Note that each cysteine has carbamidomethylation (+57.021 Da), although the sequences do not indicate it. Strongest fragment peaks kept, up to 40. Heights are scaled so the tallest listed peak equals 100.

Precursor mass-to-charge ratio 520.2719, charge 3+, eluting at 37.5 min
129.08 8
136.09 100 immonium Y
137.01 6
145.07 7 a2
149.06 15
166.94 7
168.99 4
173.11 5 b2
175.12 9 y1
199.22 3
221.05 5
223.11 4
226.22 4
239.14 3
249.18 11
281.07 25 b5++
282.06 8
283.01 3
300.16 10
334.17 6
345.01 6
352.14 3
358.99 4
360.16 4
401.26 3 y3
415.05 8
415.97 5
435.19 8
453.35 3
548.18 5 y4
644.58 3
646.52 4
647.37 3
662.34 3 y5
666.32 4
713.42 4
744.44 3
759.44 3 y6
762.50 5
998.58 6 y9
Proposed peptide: TAYPKPAAPNFPER
Match confidence: 99%
Molecular formula: C72H107N19O20; Precursor error: -0.1 ppm; Cleavages seen: 7 of 13; Protein's organism: Mycolicibacterium smegmatis; Neutral mass: 1557.794 Da; Order not fixed by the main ion series: T1-A2, Y3-K5, P6-A8, P12-E13

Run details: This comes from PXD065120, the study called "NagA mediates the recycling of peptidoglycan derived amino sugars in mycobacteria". Sample species: Mycolicibacterium smegmatis. The enzyme used for digestion was trypsin. Analysis was carried out on Orbitrap Fusion. Low-resolution MS/MS; allow 0.5 m/z on fragment masses.